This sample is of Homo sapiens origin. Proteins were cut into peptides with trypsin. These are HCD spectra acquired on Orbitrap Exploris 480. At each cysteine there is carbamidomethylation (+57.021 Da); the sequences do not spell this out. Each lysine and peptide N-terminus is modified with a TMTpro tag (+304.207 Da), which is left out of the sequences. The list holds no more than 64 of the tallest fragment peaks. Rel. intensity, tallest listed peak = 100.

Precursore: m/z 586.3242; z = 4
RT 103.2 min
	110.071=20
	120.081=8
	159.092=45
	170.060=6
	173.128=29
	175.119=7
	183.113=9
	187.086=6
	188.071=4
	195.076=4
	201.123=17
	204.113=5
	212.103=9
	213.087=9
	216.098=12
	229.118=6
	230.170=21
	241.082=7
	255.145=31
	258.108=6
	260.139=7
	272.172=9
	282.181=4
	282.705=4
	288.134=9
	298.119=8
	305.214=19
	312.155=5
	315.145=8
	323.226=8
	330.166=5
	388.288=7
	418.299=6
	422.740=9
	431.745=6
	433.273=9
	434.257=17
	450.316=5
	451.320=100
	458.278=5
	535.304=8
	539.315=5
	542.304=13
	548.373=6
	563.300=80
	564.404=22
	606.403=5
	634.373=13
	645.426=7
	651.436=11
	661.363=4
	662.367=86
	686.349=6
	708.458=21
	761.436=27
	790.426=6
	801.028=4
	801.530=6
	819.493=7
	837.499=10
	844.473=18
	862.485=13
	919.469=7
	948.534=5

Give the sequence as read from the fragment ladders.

The precursor's neutral mass is 2341.268 Da, given m/z 586.3242 and charge 4+.

y ladder, read from the C-terminal end, beginning with water plus a proton (19.018):
y1 451.320: +432.302 = K(+304.21)
y2 564.404: +113.084 = L/I
y3 651.436: +87.032 = S
y4 708.458: +57.022 = G
y5 837.499: +129.041 = E
Spacing between the final y ion and MH+: 1504.78 = a gap that this step does not resolve

The b series is read from the N-terminus and starts from a proton (1.007):
b1 434.257: +433.250 = E with the terminal +304.21
b2 563.300: +129.043 = E
b3 662.367: +99.067 = V
b4 761.436: +99.069 = V
b5 862.485: +101.049 = T

From b 862.485, y 837.499 and the neutral mass: 643.30 = a gap that this step does not resolve

Partial sequence: EEVVT<643.30>EGSLK. Read L as L or I.

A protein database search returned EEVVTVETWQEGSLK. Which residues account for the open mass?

643.30 = VETWQ (calculated 643.297)
Its calculated mass is 2341.266 Da, and the precursor gives 2341.268.

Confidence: 99%
Marked peaks: imm W at 159.092 | internal VT-CO at 173.128 | internal VT-H2O at 183.113 | internal VT at 201.123 | internal EV at 229.118 | internal QE at 258.108 | internal TW-CO at 260.139 | y2++ at 282.705 | internal TW at 288.134 | cleaved tag at 305.214 | internal TVE-H2O at 312.155 | internal WQ at 315.145 | internal TVE at 330.166 | b1 at 434.257 | y1 at 451.320 | a2 at 535.304 | b2 at 563.300 | y2 at 564.404 | a3 at 634.373 | y3 at 651.436 | b3 at 662.367 | y4 at 708.458 | b4 at 761.436 | y5-H2O at 819.493 | y5 at 837.499 | b5-H2O at 844.473 | b5 at 862.485 | y6-NH3 at 948.534